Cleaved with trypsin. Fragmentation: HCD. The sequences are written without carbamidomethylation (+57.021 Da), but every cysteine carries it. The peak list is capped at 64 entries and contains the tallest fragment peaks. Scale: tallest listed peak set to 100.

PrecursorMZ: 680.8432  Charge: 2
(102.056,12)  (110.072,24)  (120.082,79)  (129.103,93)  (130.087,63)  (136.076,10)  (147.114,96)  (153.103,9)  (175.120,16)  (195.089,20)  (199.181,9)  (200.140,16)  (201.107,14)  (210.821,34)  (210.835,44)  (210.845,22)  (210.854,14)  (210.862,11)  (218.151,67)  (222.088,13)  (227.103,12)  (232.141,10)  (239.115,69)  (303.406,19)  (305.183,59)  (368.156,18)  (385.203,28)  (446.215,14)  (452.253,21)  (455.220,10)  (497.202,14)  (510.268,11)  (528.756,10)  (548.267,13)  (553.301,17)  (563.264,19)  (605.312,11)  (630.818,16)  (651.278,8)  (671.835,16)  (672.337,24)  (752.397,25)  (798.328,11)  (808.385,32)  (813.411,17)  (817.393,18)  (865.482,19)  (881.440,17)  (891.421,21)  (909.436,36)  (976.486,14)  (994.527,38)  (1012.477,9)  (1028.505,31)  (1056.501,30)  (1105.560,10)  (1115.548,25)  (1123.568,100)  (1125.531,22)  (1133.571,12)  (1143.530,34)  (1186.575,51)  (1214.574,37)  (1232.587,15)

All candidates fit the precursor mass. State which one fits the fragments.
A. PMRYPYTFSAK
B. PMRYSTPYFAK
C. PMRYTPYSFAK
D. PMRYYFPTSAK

PMRYPYTFSAK, choice A. Ion matches (b and y): 16 for A, 8 for B, 11 for C and 11 for D.

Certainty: near certain, 99%
Fragment assignments:
120.08 imm(F)
129.10 y1-H2O
130.09 y1-NH3
136.08 imm(Y)
147.11 y1
200.14 y2-H2O
201.11 a2
218.15 y2
305.18 y3
385.20 b3
446.22 b7-H2O++
452.25 y4
455.22 b7++
528.76 b8++
548.27 b4
553.30 y5
563.26 b9-H2O++
671.84 prec-H2O++
672.34 prec-NH3++
808.39 b6
813.41 y7
881.44 a7
891.42 b7-H2O
909.44 b7
976.49 y8
1028.51 a8
1056.50 b8
1115.55 y9-NH3
1125.53 b9-H2O
1143.53 b9
1186.58 a10
1214.57 b10